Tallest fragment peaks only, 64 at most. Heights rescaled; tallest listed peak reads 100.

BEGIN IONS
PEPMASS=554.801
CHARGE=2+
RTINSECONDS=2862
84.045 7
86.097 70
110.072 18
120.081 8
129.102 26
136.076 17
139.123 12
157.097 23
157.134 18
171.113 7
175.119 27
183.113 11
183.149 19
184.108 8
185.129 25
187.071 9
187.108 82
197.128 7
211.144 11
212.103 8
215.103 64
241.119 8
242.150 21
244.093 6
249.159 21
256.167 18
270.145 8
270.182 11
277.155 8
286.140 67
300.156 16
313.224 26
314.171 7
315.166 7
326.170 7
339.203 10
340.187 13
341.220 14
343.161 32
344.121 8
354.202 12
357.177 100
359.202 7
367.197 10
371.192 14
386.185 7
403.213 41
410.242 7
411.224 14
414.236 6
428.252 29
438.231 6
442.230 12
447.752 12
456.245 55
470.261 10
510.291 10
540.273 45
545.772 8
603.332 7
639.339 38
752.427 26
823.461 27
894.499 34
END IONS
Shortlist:
1) DVAALVHPMR (confidence 99%)
Chemical formula: C48H81N15O13S; Calculated monoisotopic mass: 1107.5859 Da; Explained intensity: 57%; Bond coverage: 7 of 9; Protein match: Phosphopentomutase (deoB, A1B469); Protein positions: 190-199; Taxon: Paracoccus denitrificans; Measured neutral mass: 1107.587 Da; Order not fixed by the main ion series: D1-V2, P8-M9
Explained peaks:
* 86.097 = L/I immonium
* 110.072 = H immonium
* 157.134 = int. AL-CO
* 171.113 = int. VA
* 175.119 = y1
* 185.129 = int. AL
* 187.108 = a2
* 215.103 = b2
* 242.150 = int. VAA
* 256.167 = int. AAL
* 286.140 = b3
* 357.177 = b4
* 386.185 = y3-NH3
* 403.213 = y3
* 447.752 = y8(2+)
* 470.261 = b5
* 540.273 = y4
* 639.339 = y5
* 752.427 = y6
* 823.461 = y7
* 894.499 = y8

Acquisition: The sample was obtained from Paracoccus denitrificans PD1222. Sample details: strain: PD1222; material: cells; time: mid-exponential phase; extract: SDS lysate, tryptic peptides (SP3). The proteins had been digested by trypsin. The experiment used Q Exactive as its mass spectrometer.